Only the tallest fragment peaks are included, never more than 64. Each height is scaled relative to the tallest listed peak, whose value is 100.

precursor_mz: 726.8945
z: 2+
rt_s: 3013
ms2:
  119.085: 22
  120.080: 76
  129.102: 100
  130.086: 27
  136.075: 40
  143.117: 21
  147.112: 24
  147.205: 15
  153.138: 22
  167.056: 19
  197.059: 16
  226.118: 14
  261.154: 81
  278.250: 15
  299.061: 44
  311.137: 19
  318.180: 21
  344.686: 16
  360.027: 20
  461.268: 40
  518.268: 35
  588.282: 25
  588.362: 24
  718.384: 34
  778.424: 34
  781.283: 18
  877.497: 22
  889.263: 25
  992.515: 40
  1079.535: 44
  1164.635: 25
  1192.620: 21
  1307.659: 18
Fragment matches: {"y1": 147.112, "y2": 261.154, "y4": 461.268, "b4": 518.268, "b6": 778.424, "b7": 877.497, "b8": 992.515, "b9": 1079.535, "b10": 1192.620, "y1-H2O": 129.102, "y1-NH3": 130.086, "a10": 1164.635, "precursor-NH3++": 718.384, "imm F": 120.080}
Proposed sequence: RVFDFLVDSINK
Estimated confidence: 0.99
Next best: nothing close
Modified residues: none | Theoretical neutral mass: 1451.7773 Da | Error: -1.9 ppm | Cleavages seen: 7 of 11 | Protein match: Unconventional myosin-Ie (MYO1E, Q12965) | Protein's organism: Homo sapiens | Measured neutral mass: 1451.774 Da | Order not shown by the fragments: R1-D4, F5-L6

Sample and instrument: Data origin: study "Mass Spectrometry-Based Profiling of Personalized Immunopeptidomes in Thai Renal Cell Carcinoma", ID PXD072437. Sample origin: Homo sapiens. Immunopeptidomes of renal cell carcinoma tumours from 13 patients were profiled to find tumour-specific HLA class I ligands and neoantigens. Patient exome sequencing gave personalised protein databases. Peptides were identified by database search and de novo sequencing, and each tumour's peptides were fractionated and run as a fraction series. The sample: material: kidney tumour tissue; clinical group: renal cell carcinoma; extract: HLA class I immunopeptides (W6/32 immunoprecipitation); fraction: 7. There was no protease digestion in this experiment. Instrument: Q Exactive HF.